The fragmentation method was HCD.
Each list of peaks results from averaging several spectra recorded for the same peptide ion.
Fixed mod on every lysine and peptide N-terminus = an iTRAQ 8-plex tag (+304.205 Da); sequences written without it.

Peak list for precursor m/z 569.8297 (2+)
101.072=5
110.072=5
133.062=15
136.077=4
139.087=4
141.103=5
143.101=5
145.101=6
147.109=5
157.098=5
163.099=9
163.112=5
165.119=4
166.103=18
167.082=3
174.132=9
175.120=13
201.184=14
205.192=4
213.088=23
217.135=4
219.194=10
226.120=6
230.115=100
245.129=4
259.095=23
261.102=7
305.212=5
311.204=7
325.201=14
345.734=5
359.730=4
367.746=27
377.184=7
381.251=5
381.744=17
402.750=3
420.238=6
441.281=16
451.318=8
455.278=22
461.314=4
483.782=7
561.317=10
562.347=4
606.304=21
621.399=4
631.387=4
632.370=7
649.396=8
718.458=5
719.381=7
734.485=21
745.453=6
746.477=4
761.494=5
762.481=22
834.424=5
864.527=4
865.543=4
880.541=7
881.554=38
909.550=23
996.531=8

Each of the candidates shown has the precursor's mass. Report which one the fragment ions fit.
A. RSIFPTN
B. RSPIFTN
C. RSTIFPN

(C)
Ion types: b and y; matched: 2 for A, 2 for B and 9 for C.

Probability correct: 0.99
Annotated peaks:
133.062	y1
213.088	y2-NH3
230.115	y2
305.212	intact tag
377.184	y3
381.744	b4++
455.278	b5++
461.314	b1
561.317	parent-NH3++
621.399	a3
631.387	b3-H2O
632.370	b3-NH3
649.396	b3
734.485	a4
745.453	b4-NH3
762.481	b4
881.554	a5
909.550	b5